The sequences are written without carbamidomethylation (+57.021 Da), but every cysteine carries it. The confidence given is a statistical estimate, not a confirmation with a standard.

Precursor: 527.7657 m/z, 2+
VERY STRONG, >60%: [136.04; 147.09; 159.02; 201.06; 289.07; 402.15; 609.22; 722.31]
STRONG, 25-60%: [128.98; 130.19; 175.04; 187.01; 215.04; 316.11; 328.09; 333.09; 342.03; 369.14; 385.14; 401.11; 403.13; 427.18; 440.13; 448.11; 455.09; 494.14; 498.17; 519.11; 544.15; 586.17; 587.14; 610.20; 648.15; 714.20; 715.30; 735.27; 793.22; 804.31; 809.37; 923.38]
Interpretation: MNSIDSFLK [0.99]
Elemental formula: C46H75N11O15S
Precursor mass error: +0.3 ppm
Source protein: tetrahydrofolate synthase (Tery_1603, Q115E2)
Location: 1-9
Organism: Trichodesmium erythraeum
Interpreted peaks: y1 147.09; b3 333.09; y4 494.14; y5 609.22; b6 648.15; y6 722.31; y7 809.37; y8 923.38

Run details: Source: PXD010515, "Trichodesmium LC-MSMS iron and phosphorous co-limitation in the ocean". The material is from Trichodesmium erythraeum IMS101. Experimental condition: strain: IMS101. Protein cleavage by trypsin. The mass spectrometer was Orbitrap Fusion. MS2 resolution: low (0.5 m/z tolerance).